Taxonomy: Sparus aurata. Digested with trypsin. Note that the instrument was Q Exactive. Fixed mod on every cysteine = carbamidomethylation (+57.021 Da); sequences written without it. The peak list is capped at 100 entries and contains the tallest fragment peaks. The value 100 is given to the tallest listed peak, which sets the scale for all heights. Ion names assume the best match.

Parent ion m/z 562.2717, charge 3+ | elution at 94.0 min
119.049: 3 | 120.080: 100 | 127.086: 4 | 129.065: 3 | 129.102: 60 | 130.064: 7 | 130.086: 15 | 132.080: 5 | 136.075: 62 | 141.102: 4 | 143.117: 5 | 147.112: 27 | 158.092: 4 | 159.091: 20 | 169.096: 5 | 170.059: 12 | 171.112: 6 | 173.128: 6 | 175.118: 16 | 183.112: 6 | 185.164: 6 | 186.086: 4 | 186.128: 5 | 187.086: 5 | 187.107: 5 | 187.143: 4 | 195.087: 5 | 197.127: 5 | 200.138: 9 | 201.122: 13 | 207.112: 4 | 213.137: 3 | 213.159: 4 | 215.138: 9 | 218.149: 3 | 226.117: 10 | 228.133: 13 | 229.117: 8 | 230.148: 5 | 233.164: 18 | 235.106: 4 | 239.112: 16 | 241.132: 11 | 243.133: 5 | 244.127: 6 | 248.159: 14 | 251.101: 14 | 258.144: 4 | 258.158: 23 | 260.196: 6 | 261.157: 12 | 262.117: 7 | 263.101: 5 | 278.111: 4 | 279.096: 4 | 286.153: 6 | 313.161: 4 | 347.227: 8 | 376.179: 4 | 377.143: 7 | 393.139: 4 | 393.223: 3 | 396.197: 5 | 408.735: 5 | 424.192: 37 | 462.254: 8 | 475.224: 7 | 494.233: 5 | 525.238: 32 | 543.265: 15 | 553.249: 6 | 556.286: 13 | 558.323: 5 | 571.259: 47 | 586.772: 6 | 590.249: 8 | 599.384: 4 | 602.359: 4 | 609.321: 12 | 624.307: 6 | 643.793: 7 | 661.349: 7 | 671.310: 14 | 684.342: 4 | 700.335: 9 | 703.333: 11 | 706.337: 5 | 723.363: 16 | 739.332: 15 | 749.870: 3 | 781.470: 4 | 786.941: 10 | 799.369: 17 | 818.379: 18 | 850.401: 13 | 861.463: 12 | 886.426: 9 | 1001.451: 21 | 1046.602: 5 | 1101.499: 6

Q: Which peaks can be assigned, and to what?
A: 147.112 -> y1 +K | 248.159 -> y2 +T | 347.227 -> y3 +V | 462.254 -> y4 +D | 609.321 -> y5 +F | 723.363 -> y6 +N | 886.426 -> y7 +Y | 1001.451 -> y8 +D | 239.112 -> b2 +HT | 424.192 -> b4 +GQ | 571.259 -> b5 +F | 684.342 -> b6 +L | 799.369 -> b7 +D | 129.102 -> y1-H2O | 130.086 -> y1-NH3 | 230.148 -> y2-H2O | 706.337 -> y6-NH3 | 553.249 -> b5-H2O | 396.197 -> a4 | 543.265 -> a5 | 377.143 -> internal NFD | 393.139 -> internal DYN | 120.080 -> F immonium | 136.075 -> Y immonium

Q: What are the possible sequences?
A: HTGQFLDYNFDVTK [99%]

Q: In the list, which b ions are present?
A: b2, b4, b5, b6 and b7.

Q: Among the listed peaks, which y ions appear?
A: y1, y2, y3, y4, y5, y6, y7 and y8.

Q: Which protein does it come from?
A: Propionate--CoA ligase (ACSS2, A0A671Z0X7), residues 58 to 71.

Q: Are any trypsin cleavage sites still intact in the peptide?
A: None present.